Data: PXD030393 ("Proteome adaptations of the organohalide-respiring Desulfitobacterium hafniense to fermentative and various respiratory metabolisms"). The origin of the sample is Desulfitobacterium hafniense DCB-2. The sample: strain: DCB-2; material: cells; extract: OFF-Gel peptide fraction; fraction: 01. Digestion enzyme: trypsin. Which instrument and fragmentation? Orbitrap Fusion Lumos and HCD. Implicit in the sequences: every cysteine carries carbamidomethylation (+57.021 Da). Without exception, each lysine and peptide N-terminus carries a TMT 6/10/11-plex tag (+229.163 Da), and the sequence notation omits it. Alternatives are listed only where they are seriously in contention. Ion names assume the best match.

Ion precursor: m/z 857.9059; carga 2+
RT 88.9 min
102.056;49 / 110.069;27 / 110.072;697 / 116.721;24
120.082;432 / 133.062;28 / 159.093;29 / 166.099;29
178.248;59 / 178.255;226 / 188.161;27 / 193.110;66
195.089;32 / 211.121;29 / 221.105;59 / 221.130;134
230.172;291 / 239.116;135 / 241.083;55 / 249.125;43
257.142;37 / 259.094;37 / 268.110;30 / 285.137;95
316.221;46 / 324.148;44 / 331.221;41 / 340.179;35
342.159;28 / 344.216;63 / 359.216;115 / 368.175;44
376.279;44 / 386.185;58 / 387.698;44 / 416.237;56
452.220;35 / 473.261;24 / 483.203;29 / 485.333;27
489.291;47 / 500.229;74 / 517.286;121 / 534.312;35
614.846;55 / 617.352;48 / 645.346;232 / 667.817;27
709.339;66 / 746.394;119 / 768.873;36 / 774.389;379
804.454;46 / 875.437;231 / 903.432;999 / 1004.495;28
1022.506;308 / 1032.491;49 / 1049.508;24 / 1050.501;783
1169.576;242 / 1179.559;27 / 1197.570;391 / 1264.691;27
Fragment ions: 133.06 = y1 +N, 359.22 = b1 +E, 416.24 = b2 +G, 517.29 = b3 +T, 645.35 = b4 +Q, 774.39 = b5 +E, 903.43 = b6 +E, 1050.50 = b7 +F, 1197.57 = b8 +F, 667.82 = b9 2+ +H, 500.23 = y4-H2O, 1032.49 = b7-H2O, 1179.56 = b8-H2O, 709.34 = b10-H2O 2+, 331.22 = a1, 489.29 = a3, 617.35 = a4, 746.39 = a5, 875.44 = a6, 1022.51 = a7, 1169.58 = a8, 211.12 = int(HT-CO), 221.11 = int(HT-H2O), 221.13 = int(TF-CO), 239.12 = int(HT), 241.08 = int(EE-H2O), 249.13 = int(TF), 257.14 = int(FH-CO), 259.09 = int(EE), 285.14 = int(FH), 368.18 = int(FHT-H2O), 386.19 = int(FHT), 102.06 = imm(E), 110.07 = imm(H), 120.08 = imm(F), 230.17 = whole tag
Ranking:
  EGTQEEFFHTFN: confident, 99%
PTMs: only the fixed ones | Theoretical neutral mass: 1713.7838 Da | Error: +7.9 ppm | Intensity explained: 84% | Bond coverage: 10 of 11 | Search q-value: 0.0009 | Source protein: Chromosomal replication initiator protein DnaA (dnaA, B8FXW6) | Taxon: Desulfitobacterium hafniense | Observed mass: 1713.797 Da